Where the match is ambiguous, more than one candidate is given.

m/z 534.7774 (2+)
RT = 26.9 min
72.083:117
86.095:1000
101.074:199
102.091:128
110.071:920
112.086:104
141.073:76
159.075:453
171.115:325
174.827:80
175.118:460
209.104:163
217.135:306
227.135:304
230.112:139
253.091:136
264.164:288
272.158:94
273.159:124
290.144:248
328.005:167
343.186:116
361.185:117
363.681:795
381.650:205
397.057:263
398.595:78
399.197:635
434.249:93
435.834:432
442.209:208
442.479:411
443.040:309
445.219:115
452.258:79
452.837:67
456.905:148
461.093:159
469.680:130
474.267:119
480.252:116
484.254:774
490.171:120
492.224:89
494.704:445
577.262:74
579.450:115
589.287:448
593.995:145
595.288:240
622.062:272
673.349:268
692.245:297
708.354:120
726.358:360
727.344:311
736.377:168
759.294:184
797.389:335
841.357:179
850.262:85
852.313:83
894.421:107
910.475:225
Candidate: TGLAHDLADR
Reliability: almost certain, 99%
Formula: C44H73N15O16
Error: +4.0 ppm
Share of listed intensity explained: 51%
Protein's organism: Haloferax mediterranei
Assigned peaks:
86.095,immonium L/I
110.071,immonium H
112.086,immonium R-17
159.075,b2
175.118,y1
209.104,internal AH
253.091,internal HD
272.158,b3
290.144,y2
361.185,y3
363.681,y6^2
399.197,y7^2
452.258,a5
474.267,y4
480.252,b5
484.254,y9^2
577.262,b6-18
589.287,y5
595.288,b6
708.354,b7
726.358,y6
797.389,y7
894.421,b9
910.475,y8

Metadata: The sample comes from Haloferax mediterranei ATCC 33500. Sample details: strain: R-4 (ATCC 33500); material: membrane fraction (detergent micelles); genotype: wild type; treatment: anaerobic with 50 mM nitrate (denitrifying); time: 6 days anaerobic incubation; medium: 20% salt water with 0.5% yeast extract; extract: Triton X-100 solubilised membrane proteins; method: reversed-phase peptide LC, positive ESI QTOF, Auto MS/MS. Proteins were subjected to digestion with trypsin. Fragmentation by CID.